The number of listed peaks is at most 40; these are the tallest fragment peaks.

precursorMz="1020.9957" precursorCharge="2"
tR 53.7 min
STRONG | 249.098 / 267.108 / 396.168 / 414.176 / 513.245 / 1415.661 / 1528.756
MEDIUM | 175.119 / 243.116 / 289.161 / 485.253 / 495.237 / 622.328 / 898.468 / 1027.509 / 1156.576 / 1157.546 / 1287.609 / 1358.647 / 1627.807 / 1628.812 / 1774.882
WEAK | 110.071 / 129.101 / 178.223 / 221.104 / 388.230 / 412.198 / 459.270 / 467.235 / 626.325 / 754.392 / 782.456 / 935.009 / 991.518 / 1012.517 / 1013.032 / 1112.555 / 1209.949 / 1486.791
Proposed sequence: EHFVLGAMEEYLYAVGGR (prob. 0.99)
Chemical formula: C93H137N23O27S
Precursor mass error: -0.3 ppm
Measured neutral mass: 2039.977 Da
Residues the ladder does not order: E1-H2, Y11-L12
What each peak is:
b3	414.176
b2	267.108
y13	1415.661
y14	1528.756
b3-H2O	396.168
b2-H2O	249.098
b4	513.245
y15 13C	1628.812
y11	1287.609
b4-H2O	495.237
y16	1774.882
y15	1627.807
y12	1358.647
y1	175.119
y8	898.468
y10	1156.576
y9	1027.509
a4	485.253
y3	289.161
y6	622.328
y4	388.230
b5	626.325
y5	459.270
b7	754.392
imm(H)	110.071

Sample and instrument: Experimental condition: run type: standard. For these spectra the fragmentation method was HCD. Origin: chemical peptide synthesis.